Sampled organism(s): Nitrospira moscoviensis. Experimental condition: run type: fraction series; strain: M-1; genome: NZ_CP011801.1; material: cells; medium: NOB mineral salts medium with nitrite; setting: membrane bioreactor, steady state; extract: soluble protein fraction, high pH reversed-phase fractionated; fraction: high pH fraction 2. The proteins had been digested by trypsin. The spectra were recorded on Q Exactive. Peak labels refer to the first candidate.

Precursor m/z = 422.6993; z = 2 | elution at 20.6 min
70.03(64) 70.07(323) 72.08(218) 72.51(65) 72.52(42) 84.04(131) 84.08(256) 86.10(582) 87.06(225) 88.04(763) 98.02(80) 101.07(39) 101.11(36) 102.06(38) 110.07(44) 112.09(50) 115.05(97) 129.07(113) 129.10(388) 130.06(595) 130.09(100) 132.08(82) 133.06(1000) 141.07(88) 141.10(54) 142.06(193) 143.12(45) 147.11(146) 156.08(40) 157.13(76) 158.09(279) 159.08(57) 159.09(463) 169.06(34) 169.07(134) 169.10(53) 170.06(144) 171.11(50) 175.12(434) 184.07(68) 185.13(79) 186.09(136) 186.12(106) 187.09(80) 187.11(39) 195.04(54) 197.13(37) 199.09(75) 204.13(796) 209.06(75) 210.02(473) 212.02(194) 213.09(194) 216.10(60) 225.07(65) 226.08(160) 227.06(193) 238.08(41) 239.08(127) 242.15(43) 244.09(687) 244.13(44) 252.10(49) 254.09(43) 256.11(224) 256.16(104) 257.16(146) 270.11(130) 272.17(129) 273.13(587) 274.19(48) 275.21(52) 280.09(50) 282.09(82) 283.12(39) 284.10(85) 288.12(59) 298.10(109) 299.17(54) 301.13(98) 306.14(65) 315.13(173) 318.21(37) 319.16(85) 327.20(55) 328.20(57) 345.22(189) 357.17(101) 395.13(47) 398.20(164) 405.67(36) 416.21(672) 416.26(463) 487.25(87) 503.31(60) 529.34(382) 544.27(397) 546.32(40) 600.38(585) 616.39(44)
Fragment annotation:
147.11 → y1 +K
204.13 → y2 +G
319.16 → y3 +D
416.21 → y4 +P
487.25 → y5 +A
244.13 → y5^2+
544.27 → y6 +G
301.13 → b2 +NW
129.10 → y1-H2O
130.09 → y1-NH3
186.12 → y2-H2O
187.11 → y2-NH3
398.20 → y4-H2O
357.17 → y7-NH3^2+
283.12 → b2-H2O
284.10 → b2-NH3
87.06 → a1
273.13 → a2
270.11 → int(PDG)
70.07 → immonium P
84.08 → immonium K-NH3
88.04 → immonium D
101.11 → immonium K
159.09 → immonium W
Proposed sequence: NWGAPDGK
Confidence in the match: 99%
Other contenders: none in contention
PTMs: none
Formula: C37H53N11O12
Theoretical neutral mass: 843.3875 Da
Precursor error: -4.1 ppm
Explained intensity: 35%
Bonds covered: 6 of 7
Protein's organism: Nitrospira moscoviensis
Neutral mass: 843.384 Da
Stretches of unproven order: N1-W2
Likely also present: DQALAAVR (2+, m/z 422.24): y1 175.12, b2 244.09, y2 274.19, b3 315.13, y3 345.22, y4 416.26, y5 529.34, y6 600.38